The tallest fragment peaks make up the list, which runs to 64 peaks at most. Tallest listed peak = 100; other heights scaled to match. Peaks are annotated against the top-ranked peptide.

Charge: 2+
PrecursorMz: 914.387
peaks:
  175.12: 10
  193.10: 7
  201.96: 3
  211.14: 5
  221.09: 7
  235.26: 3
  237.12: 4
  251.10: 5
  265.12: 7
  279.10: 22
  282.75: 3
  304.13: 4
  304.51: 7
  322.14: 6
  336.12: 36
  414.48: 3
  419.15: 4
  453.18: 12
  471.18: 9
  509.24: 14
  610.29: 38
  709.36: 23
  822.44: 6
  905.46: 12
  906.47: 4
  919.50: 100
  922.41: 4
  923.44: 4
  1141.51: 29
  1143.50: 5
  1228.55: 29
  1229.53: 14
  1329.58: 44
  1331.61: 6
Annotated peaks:
y1 +R	175.12
y4 +GYN	509.24
y5 +T	610.29
y6 +V	709.36
y7 +L	822.44
y8 +P	919.50
y9 +C[+119.0041]	1141.51
y10 +S	1228.55
y11 +T	1329.58
b2 +YD	279.10
b3 +G	336.12
a2	251.10
internal-GY-CO	193.10
internal-PL	211.14
internal-GY	221.09
internal-YT-CO	237.12
internal-YT	265.12
internal-GYT-H2O	304.13
internal-GYT	322.14
Peptide: YDGYTSC[+119.0041]PLVTGYNR [90%]
Modified residues: cysteinylation on C7
Theoretical neutral mass: 1826.7604 Da
Share of listed intensity explained: 81%
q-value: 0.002
Protein: Sulfide:quinone oxidoreductase, mitochondrial (SQOR, Q9Y6N5)
Location: 373-387
Precursor neutral mass: 1826.759 Da

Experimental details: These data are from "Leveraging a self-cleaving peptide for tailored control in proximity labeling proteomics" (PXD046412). The sample is from Homo sapiens. Recorded for this sample: material: cells; extract: streptavidin pull-down of biotinylated proteins. The peptides come from proteins digested with trypsin. Acquisition was done on Q Exactive HF. These are deconvoluted peaks, so an ion of higher charge, the precursor included, can appear at its 1+ m/z.